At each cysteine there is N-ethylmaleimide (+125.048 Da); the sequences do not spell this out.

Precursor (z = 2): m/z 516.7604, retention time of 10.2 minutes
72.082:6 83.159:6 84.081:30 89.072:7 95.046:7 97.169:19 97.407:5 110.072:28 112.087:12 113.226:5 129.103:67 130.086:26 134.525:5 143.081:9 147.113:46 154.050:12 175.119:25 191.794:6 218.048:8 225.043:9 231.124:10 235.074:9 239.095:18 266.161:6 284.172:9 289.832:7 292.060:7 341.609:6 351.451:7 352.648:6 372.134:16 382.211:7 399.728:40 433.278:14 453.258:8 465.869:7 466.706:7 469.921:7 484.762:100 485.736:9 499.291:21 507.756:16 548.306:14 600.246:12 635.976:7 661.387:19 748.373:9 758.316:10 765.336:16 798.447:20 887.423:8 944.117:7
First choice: SM[Oxidation]HLDASKK
Posterior probability: 0.99
Next best: -
Calculated monoisotopic mass: 1031.5070 Da | Backbone bonds with an ion: 6 of 8 | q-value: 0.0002 | Source protein: Rabconnectin-3B, isoform A (Rbcn-3B, Q9W543) | Order not shown by the fragments: S1-M2, A6-S7
Assignments: Imm-K-NH3 at 84.081 | Imm-H at 110.072 | y1-H2O at 129.103 | y1-NH3 at 130.086 | y1 at 147.113 | b2 at 235.074 | b3 at 372.134 | y7++ at 399.728 | y4 at 433.278 | precursor-CH4SO++ at 484.762 | precursor-H2O++ at 507.756 | y5 at 548.306 | b5 at 600.246 | y6 at 661.387 | b7 at 758.316 | y7 at 798.447

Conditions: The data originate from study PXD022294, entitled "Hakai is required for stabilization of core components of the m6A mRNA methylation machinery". The analysed material came from Drosophila melanogaster. Conditions of this sample: strain: S2R+; material: cells; genotype: control knockdown (lacZ dsRNA). For digestion, trypsin was used. Tandem mass spectra were obtained on Q Exactive Plus by means of HCD fragmentation.